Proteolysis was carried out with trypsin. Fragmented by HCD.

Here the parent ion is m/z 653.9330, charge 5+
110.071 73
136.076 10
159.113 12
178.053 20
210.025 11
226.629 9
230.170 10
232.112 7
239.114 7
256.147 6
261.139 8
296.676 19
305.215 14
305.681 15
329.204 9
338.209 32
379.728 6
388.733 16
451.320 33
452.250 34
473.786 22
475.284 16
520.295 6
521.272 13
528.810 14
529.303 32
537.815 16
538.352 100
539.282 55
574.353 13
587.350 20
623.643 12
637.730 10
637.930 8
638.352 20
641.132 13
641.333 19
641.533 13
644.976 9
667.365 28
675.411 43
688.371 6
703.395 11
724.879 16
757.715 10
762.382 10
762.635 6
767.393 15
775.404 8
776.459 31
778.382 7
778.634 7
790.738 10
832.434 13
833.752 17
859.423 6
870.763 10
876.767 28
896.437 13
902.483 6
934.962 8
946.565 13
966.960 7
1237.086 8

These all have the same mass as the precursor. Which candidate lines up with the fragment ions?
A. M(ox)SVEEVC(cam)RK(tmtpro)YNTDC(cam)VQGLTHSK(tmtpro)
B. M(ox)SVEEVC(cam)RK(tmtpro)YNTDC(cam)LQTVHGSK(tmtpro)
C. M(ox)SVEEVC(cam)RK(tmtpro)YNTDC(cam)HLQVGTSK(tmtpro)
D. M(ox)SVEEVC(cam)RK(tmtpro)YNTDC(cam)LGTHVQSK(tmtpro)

Candidate A: M(ox)SVEEVC(cam)RK(tmtpro)YNTDC(cam)VQGLTHSK(tmtpro). Tally of matched b and y ions: 15 for A, 9 for B, 9 for C and 9 for D.

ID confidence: high
Ions assigned: imm H (110.071), imm Y (136.076), internal TH (239.114), whole tag (305.215), y3-H2O++ (329.204), y3++ (338.209), y4-H2O++ (379.728), y4++ (388.733), y1 (451.320), y6++ (473.786), y7-H2O++ (528.810), y7-NH3++ (529.303), y7++ (537.815), y2 (538.352), y8++ (587.350), precursor-CH4SO^5 (641.132), precursor-CH4SO^5 isotope (641.333), precursor-CH4SO^5 2nd isotope (641.533), b13+++ (644.976), y9++ (667.365), y3 (675.411), y10++ (724.879), y11++ (775.404), y4 (776.459), y6 (946.565), b13++ (966.960), b18-NH3++ (1237.086)